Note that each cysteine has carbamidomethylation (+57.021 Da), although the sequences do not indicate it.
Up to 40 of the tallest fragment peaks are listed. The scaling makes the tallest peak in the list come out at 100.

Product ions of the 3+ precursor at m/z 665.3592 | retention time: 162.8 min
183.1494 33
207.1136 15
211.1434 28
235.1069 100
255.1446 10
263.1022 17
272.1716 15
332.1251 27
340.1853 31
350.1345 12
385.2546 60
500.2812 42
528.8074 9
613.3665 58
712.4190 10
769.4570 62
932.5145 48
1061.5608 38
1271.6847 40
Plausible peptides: {"DFSFLLPIEYGVLDLPR": "99%"}
Chemical formula: C96H144N20O26
Theoretical neutral mass: 1993.0561 Da
Mass error: -0.1 ppm
Matched intensity: 89%
Bonds covered: 9 of 16
From protein: tRNA pseudouridine synthase B (truB, Q8DU15)
Position in protein: 225-241
Measured neutral mass: 1993.056 Da
Marked peaks: internal LP-CO 183.1494; internal LP 211.1434; a2 235.1069; y2-NH3 255.1446; b2 263.1022; y2 272.1716; b3-H2O 332.1251; internal PIE 340.1853; b3 350.1345; y3 385.2546; y4 500.2812; y5 613.3665; y7 769.4570; y8 932.5145; y9 1061.5608

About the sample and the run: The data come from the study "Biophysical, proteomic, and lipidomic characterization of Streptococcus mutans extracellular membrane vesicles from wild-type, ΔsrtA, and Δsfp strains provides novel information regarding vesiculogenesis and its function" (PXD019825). The sample was taken from Streptococcus mutans serotype C. Proteolytic enzyme: trypsin. The instrument in this experiment was Q Exactive HF.